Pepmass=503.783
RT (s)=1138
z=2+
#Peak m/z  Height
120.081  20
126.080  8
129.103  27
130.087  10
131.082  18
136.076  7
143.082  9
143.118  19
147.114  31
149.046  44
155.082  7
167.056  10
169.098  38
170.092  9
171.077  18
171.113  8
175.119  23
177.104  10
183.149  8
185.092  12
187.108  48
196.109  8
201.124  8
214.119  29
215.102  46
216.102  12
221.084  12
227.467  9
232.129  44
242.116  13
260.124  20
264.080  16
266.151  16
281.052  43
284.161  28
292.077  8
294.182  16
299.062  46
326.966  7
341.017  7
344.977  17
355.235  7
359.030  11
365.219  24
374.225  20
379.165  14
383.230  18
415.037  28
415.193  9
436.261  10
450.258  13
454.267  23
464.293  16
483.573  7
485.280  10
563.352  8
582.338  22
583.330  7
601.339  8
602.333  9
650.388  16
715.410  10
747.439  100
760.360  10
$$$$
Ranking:
  [+57.0215]-TTPSVVAFK - 0.60
Ion assignments: imm. F at 120.081; y1-H2O at 129.103; y1-NH3 at 130.087; a1 at 131.082; y1 at 147.114; a2 at 232.129; b2-H2O at 242.116; b2 at 260.124; int. PSV-H2O at 266.151; int. PSV at 284.161; y2 at 294.182; y3 at 365.219; y7 2+ at 374.225; int. PSVV at 383.230; int. PSVVA at 454.267; y4 at 464.293; y5 at 563.352; int. PSVVAF at 601.339; y6 at 650.388; y7 at 747.439

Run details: The sample was digested using trypsin. Mass spectrometer: Q Exactive HF. Fragmentation method: HCD.